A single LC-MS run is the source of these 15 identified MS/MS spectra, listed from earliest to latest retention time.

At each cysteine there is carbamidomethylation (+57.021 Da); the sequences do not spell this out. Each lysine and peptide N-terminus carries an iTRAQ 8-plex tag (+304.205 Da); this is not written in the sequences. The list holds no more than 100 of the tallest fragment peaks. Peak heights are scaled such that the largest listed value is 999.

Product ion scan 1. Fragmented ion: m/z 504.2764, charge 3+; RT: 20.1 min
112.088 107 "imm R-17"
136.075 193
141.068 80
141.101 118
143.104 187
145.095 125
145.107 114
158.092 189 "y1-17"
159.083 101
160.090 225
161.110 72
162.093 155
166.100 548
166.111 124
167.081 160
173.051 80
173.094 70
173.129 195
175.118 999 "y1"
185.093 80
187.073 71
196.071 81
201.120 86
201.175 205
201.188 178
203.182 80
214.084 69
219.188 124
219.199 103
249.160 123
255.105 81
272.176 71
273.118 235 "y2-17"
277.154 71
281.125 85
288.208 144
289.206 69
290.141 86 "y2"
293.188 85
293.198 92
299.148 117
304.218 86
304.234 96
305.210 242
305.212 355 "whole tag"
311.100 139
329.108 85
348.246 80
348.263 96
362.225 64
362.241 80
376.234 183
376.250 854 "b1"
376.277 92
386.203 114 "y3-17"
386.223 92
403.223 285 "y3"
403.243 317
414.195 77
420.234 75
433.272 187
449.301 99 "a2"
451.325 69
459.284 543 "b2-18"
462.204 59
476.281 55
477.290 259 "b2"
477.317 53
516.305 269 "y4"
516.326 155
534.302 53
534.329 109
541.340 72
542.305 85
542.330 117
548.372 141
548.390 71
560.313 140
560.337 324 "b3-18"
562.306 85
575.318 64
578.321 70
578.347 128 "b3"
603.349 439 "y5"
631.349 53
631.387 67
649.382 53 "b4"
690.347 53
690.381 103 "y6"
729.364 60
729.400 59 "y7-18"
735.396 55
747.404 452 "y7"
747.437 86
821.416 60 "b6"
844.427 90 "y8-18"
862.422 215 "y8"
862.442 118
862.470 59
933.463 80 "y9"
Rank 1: ATTADGSSILDR
Posterior probability: 90%
Modified residues: only the fixed ones; Elemental formula: C55[13C]7H107N18[15N]O24; From protein: COP9 signalosome complex subunit 4 (COPS4, A0ABI7Y5P5); Residues: 291-302; Observed mass: 1509.807 Da; Order not shown by the fragments: none

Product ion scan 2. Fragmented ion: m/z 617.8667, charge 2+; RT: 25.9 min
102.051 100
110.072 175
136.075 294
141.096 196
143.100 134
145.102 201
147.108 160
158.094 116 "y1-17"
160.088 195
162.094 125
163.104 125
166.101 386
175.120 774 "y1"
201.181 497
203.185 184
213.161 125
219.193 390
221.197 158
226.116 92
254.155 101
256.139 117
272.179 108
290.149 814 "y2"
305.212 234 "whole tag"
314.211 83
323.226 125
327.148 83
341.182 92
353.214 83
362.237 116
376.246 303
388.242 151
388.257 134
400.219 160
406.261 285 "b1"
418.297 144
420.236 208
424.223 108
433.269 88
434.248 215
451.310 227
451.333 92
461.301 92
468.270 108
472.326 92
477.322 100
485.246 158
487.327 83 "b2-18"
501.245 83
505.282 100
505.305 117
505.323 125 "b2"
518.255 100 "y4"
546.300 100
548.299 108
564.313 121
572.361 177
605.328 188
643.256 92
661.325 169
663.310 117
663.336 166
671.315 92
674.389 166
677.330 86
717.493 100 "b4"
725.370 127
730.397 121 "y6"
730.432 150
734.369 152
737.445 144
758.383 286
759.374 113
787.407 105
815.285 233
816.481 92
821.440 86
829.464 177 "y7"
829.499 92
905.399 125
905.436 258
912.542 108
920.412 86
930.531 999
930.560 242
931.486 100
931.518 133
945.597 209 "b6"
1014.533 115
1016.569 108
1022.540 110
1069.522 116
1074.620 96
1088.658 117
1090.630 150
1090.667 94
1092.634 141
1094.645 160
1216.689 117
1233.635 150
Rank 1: TVIVLDDR
Posterior probability: 99%
Modified residues: only the fixed ones; Elemental formula: C47[13C]7H95N14[15N]O17; From protein: Transmembrane protein 132B (TMEM132B, A0ABI8A5I4); Residues: 732-739; Observed mass: 1233.719 Da; Order not shown by the fragments: I3-V4, L5-D6

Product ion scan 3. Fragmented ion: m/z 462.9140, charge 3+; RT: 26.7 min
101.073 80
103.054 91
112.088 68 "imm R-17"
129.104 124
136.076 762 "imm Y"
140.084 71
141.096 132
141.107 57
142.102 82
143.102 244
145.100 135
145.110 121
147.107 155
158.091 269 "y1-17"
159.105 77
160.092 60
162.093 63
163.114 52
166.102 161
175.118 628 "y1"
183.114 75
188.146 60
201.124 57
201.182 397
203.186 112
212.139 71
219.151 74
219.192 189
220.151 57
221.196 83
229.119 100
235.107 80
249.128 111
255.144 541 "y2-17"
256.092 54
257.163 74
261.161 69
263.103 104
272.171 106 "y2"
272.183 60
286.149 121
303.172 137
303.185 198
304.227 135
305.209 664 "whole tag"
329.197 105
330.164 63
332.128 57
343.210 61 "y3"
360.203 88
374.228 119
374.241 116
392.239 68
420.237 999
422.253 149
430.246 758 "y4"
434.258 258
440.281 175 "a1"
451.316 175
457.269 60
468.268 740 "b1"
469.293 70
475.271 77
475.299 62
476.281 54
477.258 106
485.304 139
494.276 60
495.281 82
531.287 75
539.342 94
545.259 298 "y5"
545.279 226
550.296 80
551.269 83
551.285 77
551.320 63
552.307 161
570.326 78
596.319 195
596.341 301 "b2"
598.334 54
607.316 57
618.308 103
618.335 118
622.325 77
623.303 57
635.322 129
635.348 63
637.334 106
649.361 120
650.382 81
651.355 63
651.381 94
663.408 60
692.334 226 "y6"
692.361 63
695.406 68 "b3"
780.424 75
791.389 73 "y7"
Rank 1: YQVFDSAPR
Posterior probability: 99%
Modified residues: only the fixed ones; Elemental formula: C56[13C]7H95N16[15N]O18; From protein: Neuronal guanine nucleotide exchange factor (NGEF, A0ABI7ZZZ8); Residues: 539-547; Observed mass: 1385.720 Da; Order not shown by the fragments: none

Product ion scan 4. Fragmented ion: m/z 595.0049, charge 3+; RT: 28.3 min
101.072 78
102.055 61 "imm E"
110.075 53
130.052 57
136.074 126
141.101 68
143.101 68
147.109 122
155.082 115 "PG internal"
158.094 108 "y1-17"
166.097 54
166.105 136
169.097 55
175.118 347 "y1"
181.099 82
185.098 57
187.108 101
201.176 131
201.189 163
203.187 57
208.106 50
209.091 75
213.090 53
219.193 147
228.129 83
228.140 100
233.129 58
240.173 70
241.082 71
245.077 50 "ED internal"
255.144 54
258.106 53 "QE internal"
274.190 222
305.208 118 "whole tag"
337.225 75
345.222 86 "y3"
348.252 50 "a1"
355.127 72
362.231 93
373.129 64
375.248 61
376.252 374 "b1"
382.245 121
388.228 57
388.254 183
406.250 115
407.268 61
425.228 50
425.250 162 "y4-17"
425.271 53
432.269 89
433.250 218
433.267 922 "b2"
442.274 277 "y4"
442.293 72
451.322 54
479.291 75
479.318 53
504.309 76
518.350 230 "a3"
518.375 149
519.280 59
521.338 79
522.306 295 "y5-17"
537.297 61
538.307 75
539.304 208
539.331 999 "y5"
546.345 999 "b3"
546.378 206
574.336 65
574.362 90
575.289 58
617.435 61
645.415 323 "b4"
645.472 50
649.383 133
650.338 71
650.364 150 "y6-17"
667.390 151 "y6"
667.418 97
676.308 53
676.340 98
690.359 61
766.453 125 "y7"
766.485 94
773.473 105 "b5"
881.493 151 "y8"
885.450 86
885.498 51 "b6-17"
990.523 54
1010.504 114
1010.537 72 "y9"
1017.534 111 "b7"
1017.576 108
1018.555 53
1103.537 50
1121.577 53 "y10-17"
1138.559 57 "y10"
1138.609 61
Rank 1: AGIVQEDVQPPGLR
Posterior probability: 99%
Modified residues: only the fixed ones; Elemental formula: C71[13C]7H131N22[15N]O24; From protein: Small integral membrane protein 20 (ATP5MC3, A0ABI7WCZ3); Residues: 158-171; Observed mass: 1781.993 Da; Order not shown by the fragments: G12-L13

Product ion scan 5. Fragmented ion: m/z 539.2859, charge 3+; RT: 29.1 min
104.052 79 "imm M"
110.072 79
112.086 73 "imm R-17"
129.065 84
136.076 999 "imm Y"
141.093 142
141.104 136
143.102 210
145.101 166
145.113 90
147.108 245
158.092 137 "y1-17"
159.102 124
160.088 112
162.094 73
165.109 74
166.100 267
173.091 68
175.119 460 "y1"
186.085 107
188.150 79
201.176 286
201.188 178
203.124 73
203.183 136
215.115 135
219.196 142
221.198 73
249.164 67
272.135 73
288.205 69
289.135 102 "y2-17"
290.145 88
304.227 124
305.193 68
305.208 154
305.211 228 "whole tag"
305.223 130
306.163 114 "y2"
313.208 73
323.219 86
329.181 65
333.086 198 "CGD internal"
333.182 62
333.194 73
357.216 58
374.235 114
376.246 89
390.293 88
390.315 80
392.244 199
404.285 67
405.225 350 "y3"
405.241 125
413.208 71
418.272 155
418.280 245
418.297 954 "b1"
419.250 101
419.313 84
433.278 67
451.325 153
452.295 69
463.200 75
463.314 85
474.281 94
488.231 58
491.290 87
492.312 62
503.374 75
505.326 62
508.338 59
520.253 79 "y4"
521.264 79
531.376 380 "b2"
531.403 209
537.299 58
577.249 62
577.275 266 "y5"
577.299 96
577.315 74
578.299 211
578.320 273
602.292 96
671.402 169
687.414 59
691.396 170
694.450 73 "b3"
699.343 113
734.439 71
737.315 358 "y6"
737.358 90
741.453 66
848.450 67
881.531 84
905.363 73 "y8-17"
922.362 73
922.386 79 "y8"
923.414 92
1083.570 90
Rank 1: ILYGQCGDVMR
Posterior probability: 90%
Modified residues: only the fixed ones; Elemental formula: C62[13C]7H114N19[15N]O20S2; From protein: Myosin light polypeptide 6 (MYL6B, A0ABI7ZUQ2); Residues: 87-97; Observed mass: 1614.836 Da; Order not shown by the fragments: G4-Q5

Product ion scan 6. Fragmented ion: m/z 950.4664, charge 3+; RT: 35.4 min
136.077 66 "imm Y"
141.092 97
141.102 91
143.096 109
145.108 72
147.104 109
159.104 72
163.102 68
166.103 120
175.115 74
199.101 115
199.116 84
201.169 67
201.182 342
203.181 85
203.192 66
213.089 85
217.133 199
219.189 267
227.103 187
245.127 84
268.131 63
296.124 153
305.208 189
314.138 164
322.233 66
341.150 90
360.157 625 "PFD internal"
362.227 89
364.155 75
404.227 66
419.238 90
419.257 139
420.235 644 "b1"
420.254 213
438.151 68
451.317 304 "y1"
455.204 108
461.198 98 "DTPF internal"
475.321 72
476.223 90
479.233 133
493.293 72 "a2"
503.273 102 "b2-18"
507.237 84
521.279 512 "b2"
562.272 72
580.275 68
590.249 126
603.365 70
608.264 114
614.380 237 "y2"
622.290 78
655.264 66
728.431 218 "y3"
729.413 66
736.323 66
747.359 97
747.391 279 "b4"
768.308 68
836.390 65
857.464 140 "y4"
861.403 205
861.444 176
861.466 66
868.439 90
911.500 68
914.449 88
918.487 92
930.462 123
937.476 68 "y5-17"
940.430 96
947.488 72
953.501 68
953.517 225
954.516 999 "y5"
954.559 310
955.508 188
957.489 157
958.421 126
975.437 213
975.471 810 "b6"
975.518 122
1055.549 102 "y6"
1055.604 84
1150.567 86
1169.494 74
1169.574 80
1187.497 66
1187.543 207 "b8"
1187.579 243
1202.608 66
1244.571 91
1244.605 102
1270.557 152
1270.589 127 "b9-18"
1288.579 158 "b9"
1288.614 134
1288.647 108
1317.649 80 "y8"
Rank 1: DTPENNPDTPFDFTPENYK
Posterior probability: 99%
Modified residues: only the fixed ones; Elemental formula: C113[13C]14H185N29[15N]2O43; From protein: NADH dehydrogenase [ubiquinone] flavoprotein 2, mitochondrial (NDUFV2, A0ABI7W9K3); Residues: 43-61; Observed mass: 2848.377 Da; Order not shown by the fragments: P3-E4, P7-D8, P10-F11, D12-F13

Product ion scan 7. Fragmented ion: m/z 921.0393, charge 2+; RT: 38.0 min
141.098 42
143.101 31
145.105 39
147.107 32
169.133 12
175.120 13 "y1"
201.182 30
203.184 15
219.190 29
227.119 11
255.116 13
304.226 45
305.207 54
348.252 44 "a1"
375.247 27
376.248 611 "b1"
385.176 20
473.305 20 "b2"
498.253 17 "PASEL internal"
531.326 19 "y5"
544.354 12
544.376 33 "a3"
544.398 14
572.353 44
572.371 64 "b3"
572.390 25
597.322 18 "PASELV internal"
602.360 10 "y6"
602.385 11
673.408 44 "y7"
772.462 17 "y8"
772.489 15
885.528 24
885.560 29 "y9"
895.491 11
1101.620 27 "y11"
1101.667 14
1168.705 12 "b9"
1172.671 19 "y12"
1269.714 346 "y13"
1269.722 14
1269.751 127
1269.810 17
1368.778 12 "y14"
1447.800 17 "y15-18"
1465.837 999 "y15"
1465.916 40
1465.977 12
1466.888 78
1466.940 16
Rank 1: APVPASELVAAGVLSR
Posterior probability: 99%
Modified residues: only the fixed ones; Elemental formula: C75[13C]7H141N22[15N]O24; From protein: Plectin (PYGM, A0ABI7VTX6); Residues: 3696-3711; Observed mass: 1840.064 Da; Order not shown by the fragments: S6-E7, G12-S15

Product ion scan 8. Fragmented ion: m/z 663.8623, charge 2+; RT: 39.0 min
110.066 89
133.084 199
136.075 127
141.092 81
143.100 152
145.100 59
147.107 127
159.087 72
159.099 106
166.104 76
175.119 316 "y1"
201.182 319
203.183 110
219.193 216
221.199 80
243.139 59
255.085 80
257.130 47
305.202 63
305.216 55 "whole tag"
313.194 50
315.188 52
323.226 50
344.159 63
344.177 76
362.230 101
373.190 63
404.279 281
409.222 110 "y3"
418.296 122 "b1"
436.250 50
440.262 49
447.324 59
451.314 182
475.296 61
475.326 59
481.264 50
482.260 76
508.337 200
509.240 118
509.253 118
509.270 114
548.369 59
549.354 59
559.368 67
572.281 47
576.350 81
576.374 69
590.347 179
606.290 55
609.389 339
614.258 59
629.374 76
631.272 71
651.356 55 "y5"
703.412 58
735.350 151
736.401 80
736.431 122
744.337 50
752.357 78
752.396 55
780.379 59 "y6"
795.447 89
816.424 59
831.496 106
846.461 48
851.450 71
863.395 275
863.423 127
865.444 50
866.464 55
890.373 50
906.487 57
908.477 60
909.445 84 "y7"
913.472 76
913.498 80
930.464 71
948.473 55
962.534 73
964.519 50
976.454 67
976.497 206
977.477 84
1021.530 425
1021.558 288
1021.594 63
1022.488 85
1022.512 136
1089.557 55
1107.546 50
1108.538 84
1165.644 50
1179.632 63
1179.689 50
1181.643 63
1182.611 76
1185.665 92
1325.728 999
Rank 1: LEEIESFR
Posterior probability: 90%
Modified residues: only the fixed ones; Elemental formula: C52[13C]7H95N14[15N]O19; From protein: ELKS/RAB6-interacting/CAST family member 2 (ERC2, A0ABI7ZEP8); Residues: 612-619; Observed mass: 1325.710 Da; Order not shown by the fragments: I4-E5, S6-F7

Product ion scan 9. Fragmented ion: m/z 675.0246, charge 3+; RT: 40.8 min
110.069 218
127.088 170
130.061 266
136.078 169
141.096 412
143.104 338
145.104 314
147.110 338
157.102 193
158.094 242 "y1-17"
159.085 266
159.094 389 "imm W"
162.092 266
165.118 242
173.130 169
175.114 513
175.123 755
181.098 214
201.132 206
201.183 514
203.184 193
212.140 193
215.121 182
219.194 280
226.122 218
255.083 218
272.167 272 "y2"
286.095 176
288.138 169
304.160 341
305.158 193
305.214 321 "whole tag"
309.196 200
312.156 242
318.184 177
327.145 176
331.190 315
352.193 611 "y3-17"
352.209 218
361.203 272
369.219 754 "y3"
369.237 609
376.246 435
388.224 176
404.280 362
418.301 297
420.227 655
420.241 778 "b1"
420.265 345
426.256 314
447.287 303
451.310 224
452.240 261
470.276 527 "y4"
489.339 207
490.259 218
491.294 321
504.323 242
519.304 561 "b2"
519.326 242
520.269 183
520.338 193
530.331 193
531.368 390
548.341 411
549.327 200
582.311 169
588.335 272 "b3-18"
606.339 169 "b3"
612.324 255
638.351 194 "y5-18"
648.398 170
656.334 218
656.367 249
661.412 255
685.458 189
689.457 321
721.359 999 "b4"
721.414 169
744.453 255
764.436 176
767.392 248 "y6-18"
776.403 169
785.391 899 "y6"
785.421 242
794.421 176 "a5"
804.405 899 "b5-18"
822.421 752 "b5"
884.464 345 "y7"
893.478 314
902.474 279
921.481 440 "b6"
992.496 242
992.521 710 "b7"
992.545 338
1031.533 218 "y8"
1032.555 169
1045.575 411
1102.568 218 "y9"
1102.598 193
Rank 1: DVSDTVAFVEWTPPR
Posterior probability: 90%
Modified residues: only the fixed ones; Elemental formula: C85[13C]7H139N22[15N]O28; From protein: Tenascin R (TNR, A0ABI7WG18); Residues: 514-528; Observed mass: 2022.052 Da; Order not shown by the fragments: E10-W11, P14-R15

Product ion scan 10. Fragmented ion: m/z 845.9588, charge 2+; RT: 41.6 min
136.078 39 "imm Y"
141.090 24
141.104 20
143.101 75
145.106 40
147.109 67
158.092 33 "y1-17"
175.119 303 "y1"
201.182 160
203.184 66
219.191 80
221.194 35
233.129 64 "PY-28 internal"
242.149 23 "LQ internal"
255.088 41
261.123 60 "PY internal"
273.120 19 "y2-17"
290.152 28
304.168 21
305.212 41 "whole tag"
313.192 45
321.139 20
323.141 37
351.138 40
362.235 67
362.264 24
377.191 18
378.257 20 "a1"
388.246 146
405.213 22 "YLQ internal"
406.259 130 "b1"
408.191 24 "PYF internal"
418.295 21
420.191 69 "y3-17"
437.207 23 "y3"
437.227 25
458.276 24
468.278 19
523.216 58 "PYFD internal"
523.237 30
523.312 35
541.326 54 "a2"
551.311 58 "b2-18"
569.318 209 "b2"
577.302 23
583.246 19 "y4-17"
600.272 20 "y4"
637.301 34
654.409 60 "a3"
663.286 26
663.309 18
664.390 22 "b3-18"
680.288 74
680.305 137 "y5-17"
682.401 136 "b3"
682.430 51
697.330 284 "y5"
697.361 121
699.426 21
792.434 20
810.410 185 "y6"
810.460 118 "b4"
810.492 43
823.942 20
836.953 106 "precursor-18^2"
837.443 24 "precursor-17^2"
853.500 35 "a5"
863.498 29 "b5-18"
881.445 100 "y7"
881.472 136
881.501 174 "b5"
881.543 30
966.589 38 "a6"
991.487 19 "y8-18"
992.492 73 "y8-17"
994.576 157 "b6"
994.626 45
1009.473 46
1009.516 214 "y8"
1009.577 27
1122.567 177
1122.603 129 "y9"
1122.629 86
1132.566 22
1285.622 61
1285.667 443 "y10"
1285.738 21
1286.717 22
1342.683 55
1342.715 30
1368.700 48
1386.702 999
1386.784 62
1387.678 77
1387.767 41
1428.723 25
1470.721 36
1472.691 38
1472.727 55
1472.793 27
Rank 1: TYLQALPYFDR
Posterior probability: 99%
Modified residues: only the fixed ones; Elemental formula: C73[13C]7H119N18[15N]O21; From protein: NADH dehydrogenase [ubiquinone] iron-sulfur protein 2, mitochondrial (NDUFS2, A0ABI7XYQ6); Residues: 195-205; Observed mass: 1689.903 Da; Order not shown by the fragments: F9-D10

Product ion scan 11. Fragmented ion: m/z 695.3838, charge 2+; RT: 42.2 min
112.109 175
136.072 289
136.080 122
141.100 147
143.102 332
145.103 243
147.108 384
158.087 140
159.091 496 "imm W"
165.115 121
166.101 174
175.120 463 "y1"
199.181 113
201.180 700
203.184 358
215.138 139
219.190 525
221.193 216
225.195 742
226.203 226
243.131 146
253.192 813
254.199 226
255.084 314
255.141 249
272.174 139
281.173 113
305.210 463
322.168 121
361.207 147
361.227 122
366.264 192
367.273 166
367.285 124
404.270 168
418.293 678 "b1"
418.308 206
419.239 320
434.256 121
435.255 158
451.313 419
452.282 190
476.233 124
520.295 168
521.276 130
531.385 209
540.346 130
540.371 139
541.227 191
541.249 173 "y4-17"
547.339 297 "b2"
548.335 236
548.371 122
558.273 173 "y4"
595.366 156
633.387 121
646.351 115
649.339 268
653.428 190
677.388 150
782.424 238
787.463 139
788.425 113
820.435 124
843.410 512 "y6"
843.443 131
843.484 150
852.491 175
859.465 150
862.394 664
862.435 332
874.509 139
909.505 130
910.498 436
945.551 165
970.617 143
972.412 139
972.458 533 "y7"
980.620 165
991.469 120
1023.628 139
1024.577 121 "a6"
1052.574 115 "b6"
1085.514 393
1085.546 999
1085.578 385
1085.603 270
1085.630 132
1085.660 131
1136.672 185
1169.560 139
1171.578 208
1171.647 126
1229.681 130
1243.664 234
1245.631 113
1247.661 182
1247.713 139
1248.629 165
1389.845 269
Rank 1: LEWVYGYR
Posterior probability: 90%
Modified residues: only the fixed ones; Elemental formula: C60[13C]7H96N15[15N]O16; Observed mass: 1388.753 Da; Order not shown by the fragments: W3-V4, Y5-G6

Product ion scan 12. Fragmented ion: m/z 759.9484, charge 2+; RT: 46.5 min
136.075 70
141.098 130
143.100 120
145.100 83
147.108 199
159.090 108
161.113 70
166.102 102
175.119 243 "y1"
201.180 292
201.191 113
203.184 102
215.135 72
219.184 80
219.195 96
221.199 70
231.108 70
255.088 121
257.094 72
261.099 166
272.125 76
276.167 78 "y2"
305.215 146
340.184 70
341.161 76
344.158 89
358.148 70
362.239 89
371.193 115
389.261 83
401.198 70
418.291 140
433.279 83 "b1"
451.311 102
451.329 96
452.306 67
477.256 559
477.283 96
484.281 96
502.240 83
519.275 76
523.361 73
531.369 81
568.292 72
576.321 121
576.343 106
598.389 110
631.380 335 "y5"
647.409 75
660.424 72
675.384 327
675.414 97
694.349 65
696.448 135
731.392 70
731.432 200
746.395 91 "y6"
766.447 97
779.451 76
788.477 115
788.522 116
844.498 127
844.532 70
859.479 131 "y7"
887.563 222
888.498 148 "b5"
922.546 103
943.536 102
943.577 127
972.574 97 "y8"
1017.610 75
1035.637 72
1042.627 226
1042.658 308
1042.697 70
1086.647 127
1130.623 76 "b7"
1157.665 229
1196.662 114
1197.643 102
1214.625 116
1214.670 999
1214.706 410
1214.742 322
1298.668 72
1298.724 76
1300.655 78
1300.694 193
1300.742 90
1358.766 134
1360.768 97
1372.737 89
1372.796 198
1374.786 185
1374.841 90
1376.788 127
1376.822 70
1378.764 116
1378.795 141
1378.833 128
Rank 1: QNLLDELITR
Posterior probability: 90%
Modified residues: only the fixed ones; Elemental formula: C59[13C]7H115N18[15N]O21; From protein: t-SNARE coiled-coil homology domain-containing protein (STX8, A0ABI7XGM5); Residues: 124-133; Observed mass: 1517.882 Da; Order not shown by the fragments: E6-L7

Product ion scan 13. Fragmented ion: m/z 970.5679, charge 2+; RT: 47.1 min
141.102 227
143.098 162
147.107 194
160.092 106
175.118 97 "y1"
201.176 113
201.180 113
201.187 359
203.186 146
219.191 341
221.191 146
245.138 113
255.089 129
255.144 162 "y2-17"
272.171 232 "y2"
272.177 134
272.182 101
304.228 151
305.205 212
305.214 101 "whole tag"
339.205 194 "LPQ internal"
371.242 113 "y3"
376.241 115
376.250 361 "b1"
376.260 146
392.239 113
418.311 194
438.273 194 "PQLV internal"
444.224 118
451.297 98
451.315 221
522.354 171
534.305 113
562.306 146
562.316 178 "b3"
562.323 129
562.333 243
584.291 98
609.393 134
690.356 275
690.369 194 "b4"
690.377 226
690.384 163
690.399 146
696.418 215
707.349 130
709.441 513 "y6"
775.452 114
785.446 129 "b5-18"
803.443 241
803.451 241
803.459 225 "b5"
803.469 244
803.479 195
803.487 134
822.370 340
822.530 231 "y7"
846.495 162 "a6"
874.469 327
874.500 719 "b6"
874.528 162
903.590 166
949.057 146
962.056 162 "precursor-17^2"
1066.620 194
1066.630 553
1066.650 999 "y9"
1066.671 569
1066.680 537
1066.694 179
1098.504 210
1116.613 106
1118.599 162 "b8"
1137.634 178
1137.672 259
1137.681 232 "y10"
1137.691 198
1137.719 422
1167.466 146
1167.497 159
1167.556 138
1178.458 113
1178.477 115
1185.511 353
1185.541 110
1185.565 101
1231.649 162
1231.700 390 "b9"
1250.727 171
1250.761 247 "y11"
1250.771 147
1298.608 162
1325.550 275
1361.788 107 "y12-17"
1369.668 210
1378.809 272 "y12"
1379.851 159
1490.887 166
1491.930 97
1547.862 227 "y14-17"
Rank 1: AGEQLAPFLPQLVPR
Posterior probability: 99%
Modified residues: only the fixed ones; Elemental formula: C83[13C]7H146N23[15N]O23; From protein: Ecm29 proteasome adaptor and scaffold (ECPAS, A0ABI7WG39); Residues: 1112-1126; Observed mass: 1939.121 Da; Order not shown by the fragments: G2-E3, P7-F8, P10-L12

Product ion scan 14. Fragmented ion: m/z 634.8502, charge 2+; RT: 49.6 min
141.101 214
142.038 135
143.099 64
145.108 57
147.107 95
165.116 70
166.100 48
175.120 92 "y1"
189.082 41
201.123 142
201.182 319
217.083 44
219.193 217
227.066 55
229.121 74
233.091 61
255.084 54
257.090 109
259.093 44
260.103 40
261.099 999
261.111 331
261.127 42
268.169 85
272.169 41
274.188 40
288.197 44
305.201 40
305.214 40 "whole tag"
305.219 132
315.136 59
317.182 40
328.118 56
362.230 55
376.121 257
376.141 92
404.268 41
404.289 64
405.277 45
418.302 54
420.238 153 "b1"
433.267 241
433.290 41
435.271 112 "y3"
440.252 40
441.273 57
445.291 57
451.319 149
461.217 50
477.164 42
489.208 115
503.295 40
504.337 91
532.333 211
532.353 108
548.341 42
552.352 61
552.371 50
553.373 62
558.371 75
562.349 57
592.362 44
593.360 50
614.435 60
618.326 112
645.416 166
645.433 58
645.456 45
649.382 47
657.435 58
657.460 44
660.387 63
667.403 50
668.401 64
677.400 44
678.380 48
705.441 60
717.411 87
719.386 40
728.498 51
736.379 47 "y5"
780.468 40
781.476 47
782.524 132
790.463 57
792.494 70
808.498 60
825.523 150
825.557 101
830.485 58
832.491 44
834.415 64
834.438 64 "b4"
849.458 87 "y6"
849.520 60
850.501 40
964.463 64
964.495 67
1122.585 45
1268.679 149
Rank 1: DIWDFLR
Posterior probability: 90%
Modified residues: only the fixed ones; Elemental formula: C53[13C]7H89N14[15N]O15; From protein: FAD synthase (FLAD1, A0ABI7YX31); Residues: 439-445; Observed mass: 1267.686 Da; Order not shown by the fragments: W3-D4, F5-L6

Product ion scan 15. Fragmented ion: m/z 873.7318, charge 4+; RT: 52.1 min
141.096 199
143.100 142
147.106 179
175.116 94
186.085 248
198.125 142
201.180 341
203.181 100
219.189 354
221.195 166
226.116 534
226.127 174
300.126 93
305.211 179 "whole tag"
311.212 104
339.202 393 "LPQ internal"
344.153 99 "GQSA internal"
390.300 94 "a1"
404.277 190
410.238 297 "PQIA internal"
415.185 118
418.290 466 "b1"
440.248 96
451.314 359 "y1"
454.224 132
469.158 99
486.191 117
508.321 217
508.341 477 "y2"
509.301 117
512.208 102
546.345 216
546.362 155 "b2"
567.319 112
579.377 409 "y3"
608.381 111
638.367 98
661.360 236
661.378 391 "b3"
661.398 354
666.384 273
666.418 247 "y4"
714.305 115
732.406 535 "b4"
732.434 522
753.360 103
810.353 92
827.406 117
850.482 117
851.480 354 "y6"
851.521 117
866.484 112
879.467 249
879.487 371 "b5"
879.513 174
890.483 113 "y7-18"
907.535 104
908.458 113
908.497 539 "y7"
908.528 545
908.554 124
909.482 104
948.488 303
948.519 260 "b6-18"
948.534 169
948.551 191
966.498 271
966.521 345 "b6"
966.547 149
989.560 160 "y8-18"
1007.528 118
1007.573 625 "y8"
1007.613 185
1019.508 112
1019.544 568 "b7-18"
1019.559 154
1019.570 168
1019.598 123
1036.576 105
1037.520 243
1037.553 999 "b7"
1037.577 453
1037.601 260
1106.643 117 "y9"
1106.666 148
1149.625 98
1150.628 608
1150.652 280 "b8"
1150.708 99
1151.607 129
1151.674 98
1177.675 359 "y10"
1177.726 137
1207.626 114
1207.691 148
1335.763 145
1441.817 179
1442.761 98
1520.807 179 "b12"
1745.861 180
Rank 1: LQDAFSAIGQNADLDLPQIAVVGGQSAGK
Posterior probability: 99%
Modified residues: only the fixed ones; Elemental formula: C139[13C]14H251N41[15N]2O49; From protein: dynamin GTPase (DNM1, A0ABI8ADH2); Residues: 16-44; Observed mass: 3490.898 Da; Order not shown by the fragments: G9-A12, D13-I19, G24-Q25

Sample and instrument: The sample was obtained from Felis catus. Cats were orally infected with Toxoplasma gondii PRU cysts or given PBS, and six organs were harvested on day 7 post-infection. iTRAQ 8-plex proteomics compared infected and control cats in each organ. Conditions of this sample: time: 7 days post-infection. The peptides come from proteins digested with trypsin. Mass spectrometer used: TripleTOF 5600.